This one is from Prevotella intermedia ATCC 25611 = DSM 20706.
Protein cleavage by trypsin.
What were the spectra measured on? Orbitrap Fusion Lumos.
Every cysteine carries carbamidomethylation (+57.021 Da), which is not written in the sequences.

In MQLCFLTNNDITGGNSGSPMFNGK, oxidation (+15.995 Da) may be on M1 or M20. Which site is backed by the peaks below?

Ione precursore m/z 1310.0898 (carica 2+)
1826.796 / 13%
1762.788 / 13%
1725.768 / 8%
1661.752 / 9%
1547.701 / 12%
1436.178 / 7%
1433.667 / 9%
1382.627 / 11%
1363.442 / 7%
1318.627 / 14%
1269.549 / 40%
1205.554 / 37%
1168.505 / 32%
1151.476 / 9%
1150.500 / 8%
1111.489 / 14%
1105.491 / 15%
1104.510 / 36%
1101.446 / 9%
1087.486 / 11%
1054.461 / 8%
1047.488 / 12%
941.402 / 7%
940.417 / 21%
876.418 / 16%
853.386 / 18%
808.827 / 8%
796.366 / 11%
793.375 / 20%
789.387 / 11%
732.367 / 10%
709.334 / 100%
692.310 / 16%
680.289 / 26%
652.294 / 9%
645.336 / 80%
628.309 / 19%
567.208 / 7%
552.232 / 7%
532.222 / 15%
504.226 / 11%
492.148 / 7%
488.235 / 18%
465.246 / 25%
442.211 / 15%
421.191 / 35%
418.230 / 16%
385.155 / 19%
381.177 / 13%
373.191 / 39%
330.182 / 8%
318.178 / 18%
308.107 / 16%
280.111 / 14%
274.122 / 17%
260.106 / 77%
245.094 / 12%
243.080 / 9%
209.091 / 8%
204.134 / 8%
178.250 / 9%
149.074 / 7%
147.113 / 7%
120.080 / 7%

Putting the modification on M20 matches b2 at 260.106, y6 at 709.334 and y13 at 1269.549; putting it on M1 does not. site: M20 | peptide: MQLCFLTNNDITGGNSGSPM(ox)FNGK.

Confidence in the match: almost certain, 99%
Fragment matches: 120.080 is immonium F, 147.113 is y1, 204.134 is y2, 243.080 is b2-17, 245.094 is internal PM(ox), 260.106 is b2, 274.122 is internal LC, 280.111 is internal CF-28, 308.107 is internal CF, 318.178 is y3, 373.191 is b3, 421.191 is internal LCF, 465.246 is y4, 645.336 is y6-64, 652.294 is a5, 680.289 is b5, 692.310 is y6-17, 709.334 is y6, 732.367 is y7-64, 789.387 is y8-64, 793.375 is b6, 796.366 is y7, 853.386 is y8, 876.418 is b7-18, 940.417 is y9, 1047.488 is y11-64, 1054.461 is y10, 1104.510 is y12-64, 1111.489 is y11, 1150.500 is y12-18, 1151.476 is y12-17, 1168.505 is y12, 1205.554 is y13-64, 1269.549 is y13, 1382.627 is y14, 1433.667 is b12-18, 1547.701 is b14-18, 1661.752 is b15-18, 1762.788 is y18-64, 1826.796 is y18